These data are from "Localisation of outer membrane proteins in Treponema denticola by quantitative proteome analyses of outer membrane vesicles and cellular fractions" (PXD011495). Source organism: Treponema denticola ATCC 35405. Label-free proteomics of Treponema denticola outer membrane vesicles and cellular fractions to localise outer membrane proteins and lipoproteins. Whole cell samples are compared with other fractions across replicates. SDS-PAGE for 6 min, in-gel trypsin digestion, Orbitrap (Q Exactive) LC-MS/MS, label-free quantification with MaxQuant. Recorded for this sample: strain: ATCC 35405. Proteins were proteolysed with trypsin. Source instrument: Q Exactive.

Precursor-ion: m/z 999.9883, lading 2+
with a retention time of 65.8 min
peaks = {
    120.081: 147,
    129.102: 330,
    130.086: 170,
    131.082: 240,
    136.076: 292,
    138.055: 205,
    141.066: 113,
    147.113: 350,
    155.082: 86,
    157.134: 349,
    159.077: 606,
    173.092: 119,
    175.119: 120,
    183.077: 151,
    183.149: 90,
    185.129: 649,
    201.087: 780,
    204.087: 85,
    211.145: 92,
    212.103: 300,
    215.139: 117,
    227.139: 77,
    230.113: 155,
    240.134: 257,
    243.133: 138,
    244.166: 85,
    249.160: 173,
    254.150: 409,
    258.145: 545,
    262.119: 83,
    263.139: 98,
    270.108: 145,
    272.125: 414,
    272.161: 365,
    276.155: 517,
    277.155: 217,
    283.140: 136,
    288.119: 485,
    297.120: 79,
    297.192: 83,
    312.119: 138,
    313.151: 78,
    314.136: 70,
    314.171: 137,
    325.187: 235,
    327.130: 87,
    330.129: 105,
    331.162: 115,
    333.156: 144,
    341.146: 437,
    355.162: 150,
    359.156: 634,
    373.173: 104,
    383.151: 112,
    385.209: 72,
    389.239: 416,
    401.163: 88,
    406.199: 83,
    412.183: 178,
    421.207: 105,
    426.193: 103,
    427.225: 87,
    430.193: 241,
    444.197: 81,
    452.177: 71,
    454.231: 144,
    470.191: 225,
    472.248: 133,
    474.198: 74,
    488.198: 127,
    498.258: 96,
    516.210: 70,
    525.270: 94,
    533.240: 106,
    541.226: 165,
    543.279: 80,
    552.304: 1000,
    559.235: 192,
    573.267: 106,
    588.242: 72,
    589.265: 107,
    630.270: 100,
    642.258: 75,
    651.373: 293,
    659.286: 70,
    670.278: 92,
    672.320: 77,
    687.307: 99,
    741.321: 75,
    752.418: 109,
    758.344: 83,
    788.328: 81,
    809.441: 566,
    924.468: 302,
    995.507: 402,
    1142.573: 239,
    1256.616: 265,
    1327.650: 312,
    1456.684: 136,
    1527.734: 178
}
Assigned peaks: F immonium at 120.081 | y1-H2O at 129.102 | y1-NH3 at 130.086 | internal AS-CO at 131.082 | Y immonium at 136.076 | internal AS-H2O at 141.066 | y1 at 147.113 | a2 at 157.134 | internal AS at 159.077 | internal AE-CO at 173.092 | internal AE-H2O at 183.077 | b2 at 185.129 | internal AE at 201.087 | internal ASA-H2O at 212.103 | internal IE-CO at 215.139 | internal ASA at 230.113 | internal IE at 243.133 | a3 at 244.166 | internal YI-CO at 249.160 | b3-H2O at 254.150 | y2-H2O at 258.145 | internal NF at 262.119 | internal VY at 263.139 | internal SAE-H2O at 270.108 | internal AEA at 272.125 | b3 at 272.161 | y2 at 276.155 | internal YI at 277.155 | internal SAE at 288.119 | internal EAE-H2O at 312.119 | b4-H2O at 325.187 | internal EAE at 330.129 | internal ANF at 333.156 | internal ASAE at 359.156 | internal DGTV at 373.173 | y3 at 389.239 | internal YIE at 406.199 | internal GTVY at 421.207 | b5-H2O at 454.231 | y9^2 at 498.258 | b6-H2O at 525.270 | b6 at 543.279 | y4 at 552.304 | y5 at 651.373 | b7 at 672.320 | y6 at 752.418 | y7 at 809.441 | y8 at 924.468 | y9 at 995.507 | y10 at 1142.573 | y11 at 1256.616 | y12 at 1327.650 | y13 at 1456.684 | y14 at 1527.734
Proposed sequence: IASAEAEANFADGTVYIEK, 99%
Mass error: +1.9 ppm; Share of listed intensity explained: 73%; Backbone bonds with an ion: 16 of 18; Protein: biotin carboxylase (accC, Q73Q53); Species: Treponema denticola; Precursor neutral mass: 1997.962 Da; Residues whose order the peaks leave open: I1-A2, A4-E5